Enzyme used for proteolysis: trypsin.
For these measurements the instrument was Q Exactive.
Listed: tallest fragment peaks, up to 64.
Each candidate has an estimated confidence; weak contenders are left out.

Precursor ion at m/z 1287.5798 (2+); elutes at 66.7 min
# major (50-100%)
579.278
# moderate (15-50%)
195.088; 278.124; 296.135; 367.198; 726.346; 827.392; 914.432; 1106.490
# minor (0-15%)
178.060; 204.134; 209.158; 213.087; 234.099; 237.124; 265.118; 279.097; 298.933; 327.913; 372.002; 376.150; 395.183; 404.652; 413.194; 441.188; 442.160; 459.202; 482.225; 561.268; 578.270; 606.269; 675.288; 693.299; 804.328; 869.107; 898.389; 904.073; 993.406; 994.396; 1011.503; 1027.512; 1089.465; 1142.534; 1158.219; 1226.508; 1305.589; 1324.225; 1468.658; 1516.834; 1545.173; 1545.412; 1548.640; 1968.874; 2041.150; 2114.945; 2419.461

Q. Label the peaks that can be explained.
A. y2 (204.134) | y3 (367.198) | y4 (482.225) | y5 (579.278) | y6 (726.346) | y7 (827.392) | y8 (914.432) | y9 (1027.512) | y10 (1142.534) | y11 (1305.589) | y12 (1468.658) | y17 (1968.874) | b2 (195.088) | b3 (296.135) | b4 (459.202) | b5 (606.269) | b6 (693.299) | b9 (993.406) | b10 (1106.490) | y5-H2O (561.268) | b3-H2O (278.124) | b4-H2O (441.188) | b6-H2O (675.288) | b7-H2O (804.328) | b10-NH3 (1089.465) | a5 (578.270) | internal PD (213.087) | internal TY-CO (237.124) | internal TY (265.118) | internal YD (279.097) | internal PDY (376.150) | internal YYD (442.160)

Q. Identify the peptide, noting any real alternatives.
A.
1) GHTYFSEGNLYYDISTFPDYGK | 99%

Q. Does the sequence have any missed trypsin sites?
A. Missed sites: 0.